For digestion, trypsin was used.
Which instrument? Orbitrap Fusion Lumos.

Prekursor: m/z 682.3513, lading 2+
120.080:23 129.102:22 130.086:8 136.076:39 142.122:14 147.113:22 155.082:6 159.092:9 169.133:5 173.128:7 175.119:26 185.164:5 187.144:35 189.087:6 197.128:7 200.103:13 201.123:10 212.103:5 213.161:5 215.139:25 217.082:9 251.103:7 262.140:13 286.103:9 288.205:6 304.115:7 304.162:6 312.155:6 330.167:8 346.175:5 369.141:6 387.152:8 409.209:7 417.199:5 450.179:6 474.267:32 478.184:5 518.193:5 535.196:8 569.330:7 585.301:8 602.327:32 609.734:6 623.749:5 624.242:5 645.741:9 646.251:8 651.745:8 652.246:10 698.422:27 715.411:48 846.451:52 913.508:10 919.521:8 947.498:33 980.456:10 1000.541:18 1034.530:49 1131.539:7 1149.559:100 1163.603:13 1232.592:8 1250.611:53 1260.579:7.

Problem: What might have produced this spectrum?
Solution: ITDSTMLQAVER
Assignment confidence: almost certain

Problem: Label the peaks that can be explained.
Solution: y1 at 175.119; a2 at 187.144; ST internal at 189.087; b2-H2O at 197.128; QA internal at 200.103; b2 at 215.139; TD internal at 217.082; TDS-H2O internal at 286.103; TDS internal at 304.115; y2 at 304.162; b3-H2O at 312.155; b3 at 330.167; b4 at 417.199; y4 at 474.267; y5-NH3 at 585.301; y5 at 602.327; y6 at 715.411; y7 at 846.451; y8 at 947.498; y9 at 1034.530; y10-H2O at 1131.539; y10 at 1149.559; y11-H2O at 1232.592; y11 at 1250.611

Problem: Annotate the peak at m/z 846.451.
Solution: The peak at m/z 846.451 comes from y7, that is, the last 7 residues (MLQAVER), charge 1+.